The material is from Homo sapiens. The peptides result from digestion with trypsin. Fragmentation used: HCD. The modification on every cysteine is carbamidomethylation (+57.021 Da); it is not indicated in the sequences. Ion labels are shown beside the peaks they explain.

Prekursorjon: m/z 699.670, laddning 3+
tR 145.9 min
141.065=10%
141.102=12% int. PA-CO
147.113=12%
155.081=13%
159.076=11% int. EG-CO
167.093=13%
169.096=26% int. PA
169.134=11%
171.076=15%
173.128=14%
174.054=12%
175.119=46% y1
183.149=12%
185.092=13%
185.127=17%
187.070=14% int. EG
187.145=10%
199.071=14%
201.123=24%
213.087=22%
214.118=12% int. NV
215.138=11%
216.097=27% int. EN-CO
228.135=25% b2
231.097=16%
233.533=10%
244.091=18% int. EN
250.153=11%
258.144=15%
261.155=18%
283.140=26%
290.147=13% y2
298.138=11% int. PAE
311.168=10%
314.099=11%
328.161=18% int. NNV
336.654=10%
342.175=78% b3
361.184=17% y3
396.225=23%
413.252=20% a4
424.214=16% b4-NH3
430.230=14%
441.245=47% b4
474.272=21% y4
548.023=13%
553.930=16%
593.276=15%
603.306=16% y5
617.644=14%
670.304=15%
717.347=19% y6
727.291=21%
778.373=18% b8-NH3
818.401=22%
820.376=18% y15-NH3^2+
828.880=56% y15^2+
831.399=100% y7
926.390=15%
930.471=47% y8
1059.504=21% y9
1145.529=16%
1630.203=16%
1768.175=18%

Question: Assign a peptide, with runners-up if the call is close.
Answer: INNVPAEGENEVNNELAN(deam)R [almost certain]

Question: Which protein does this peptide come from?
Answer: CYFIP-related Rac1 interactor B (CYRIB, Q9NUQ9), residues 168 to 186.

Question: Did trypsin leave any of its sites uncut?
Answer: Missed sites: 0.